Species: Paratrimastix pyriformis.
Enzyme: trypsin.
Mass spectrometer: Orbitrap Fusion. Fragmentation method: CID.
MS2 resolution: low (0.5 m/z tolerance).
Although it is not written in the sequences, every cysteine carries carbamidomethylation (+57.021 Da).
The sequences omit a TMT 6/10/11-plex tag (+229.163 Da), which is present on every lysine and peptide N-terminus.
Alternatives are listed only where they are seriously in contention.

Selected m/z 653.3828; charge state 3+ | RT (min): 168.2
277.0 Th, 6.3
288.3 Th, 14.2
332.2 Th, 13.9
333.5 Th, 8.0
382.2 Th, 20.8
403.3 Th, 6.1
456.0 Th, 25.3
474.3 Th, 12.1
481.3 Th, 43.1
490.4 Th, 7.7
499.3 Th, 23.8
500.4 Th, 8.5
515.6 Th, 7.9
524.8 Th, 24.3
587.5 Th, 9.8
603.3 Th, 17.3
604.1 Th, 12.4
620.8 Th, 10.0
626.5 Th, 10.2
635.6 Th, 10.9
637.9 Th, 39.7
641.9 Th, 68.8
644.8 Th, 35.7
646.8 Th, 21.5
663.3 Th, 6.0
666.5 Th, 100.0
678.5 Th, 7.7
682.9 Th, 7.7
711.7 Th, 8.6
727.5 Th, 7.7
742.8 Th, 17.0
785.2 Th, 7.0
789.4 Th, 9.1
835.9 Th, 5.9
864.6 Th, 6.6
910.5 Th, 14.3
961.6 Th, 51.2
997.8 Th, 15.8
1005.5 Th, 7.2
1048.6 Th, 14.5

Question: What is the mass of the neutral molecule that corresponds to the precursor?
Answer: That works out to 1957.127 Da: (m/z − 1.00728) × 3.

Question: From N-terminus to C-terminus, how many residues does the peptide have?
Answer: Number of residues: 15.

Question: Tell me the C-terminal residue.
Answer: R, arginine.

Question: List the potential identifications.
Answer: IIPLPFSPYNLADLR
Estimated confidence: 0.99
Not ruled out: none in contention

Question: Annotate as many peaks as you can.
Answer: 288.3: y_2, 403.3: y_3, 456.0: b_6^2, 474.3: y_4, 481.3: y_8^2, 490.4: b_7-H2O^2, 499.3: b_7^2, 524.8: y_9^2, 587.5: y_5, 637.9: y_11-H2O^2, 666.5: b_4, 864.6: y_7, 910.5: b_6, 961.6: y_8, 997.8: b_7, 1048.6: y_9